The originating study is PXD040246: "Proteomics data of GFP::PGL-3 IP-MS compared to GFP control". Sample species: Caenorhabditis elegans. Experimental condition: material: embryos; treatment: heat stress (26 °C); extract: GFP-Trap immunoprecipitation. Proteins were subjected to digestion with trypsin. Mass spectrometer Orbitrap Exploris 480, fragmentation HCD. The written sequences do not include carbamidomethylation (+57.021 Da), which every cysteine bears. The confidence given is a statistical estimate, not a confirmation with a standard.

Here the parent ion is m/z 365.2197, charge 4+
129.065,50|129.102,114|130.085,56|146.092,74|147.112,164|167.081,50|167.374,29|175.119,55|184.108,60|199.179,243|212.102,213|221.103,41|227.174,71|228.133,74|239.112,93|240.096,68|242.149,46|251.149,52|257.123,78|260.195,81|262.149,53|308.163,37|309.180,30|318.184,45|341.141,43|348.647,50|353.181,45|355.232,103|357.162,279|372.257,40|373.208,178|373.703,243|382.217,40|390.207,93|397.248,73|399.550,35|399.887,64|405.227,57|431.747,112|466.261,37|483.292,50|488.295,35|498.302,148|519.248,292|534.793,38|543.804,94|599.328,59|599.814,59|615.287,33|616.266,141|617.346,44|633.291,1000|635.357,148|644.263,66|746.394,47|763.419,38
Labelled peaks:
129.102	y1-H2O
130.085	y1-NH3
147.112	y1
199.179	a2
227.174	b2
260.195	y2
309.180	y5-H2O(2+)
318.184	y5(2+)
355.232	b3
373.208	y6-H2O(2+)
373.703	y6-NH3(2+)
382.217	y6(2+)
431.747	y7(2+)
466.261	b4-NH3
483.292	b4
498.302	y4
543.804	y9-NH3(2+)
617.346	y5-H2O
635.357	y5
746.394	y6-NH3
763.419	y6
Plausible peptides:
  LLQQLVQHTHLK [0.99]
Modifications: none | Molecular formula: C66H112N20O17 | Monoisotopic mass: 1456.8514 Da | Precursor error: -1.2 ppm | Intensity explained: 37% | Backbone bonds with an ion: 9 of 11 | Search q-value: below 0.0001 | Source protein: Replication factor C subunit 1 (rfc-1, Q18841) | Protein positions: 657-668 | Measured neutral mass: 1456.850 Da | Stretches of unproven order: T9-H10